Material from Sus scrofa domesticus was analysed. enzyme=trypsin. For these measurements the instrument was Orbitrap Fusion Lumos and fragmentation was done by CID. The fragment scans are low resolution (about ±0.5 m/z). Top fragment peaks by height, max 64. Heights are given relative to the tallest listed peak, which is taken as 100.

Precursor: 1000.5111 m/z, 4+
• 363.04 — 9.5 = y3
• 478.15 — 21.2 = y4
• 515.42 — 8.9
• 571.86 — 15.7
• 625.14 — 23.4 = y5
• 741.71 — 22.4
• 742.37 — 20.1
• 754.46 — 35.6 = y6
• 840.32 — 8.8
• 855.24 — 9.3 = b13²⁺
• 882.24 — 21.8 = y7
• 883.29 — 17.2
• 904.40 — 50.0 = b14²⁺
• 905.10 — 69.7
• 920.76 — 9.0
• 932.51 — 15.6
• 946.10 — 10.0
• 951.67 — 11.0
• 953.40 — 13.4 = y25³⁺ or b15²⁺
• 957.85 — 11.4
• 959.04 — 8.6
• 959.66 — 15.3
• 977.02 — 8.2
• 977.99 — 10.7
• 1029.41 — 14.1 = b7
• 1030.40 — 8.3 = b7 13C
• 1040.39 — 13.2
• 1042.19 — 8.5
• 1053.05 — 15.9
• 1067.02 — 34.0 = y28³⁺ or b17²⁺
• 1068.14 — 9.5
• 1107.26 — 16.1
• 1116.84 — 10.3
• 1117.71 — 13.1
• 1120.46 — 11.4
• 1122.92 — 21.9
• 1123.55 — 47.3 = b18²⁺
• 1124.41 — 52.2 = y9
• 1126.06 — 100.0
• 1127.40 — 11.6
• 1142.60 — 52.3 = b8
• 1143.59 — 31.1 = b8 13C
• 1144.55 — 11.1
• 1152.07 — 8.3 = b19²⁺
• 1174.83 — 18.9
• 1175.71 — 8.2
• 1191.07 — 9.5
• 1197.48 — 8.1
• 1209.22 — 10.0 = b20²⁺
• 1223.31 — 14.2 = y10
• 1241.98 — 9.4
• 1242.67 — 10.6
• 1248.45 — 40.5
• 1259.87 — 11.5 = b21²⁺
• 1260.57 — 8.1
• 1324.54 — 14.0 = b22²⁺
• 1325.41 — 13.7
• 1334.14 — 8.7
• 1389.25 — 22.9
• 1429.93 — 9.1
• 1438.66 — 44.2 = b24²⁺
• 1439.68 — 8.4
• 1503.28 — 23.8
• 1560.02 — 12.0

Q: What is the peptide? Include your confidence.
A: (tmt)-LSELEDLLPSRPEVPNIIGDTEEVELQEFDSTR
Estimated confidence: 99%

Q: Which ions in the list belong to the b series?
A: b7, b8, b13, b14, b18, b19, b20, b21, b22 and b24.

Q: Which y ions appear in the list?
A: y3, y4, y5, y6, y7, y9 and y10.

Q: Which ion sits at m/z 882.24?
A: The ion y7 accounts for m/z 882.24: the last 7 residues (QEFDSTR), charge 1+.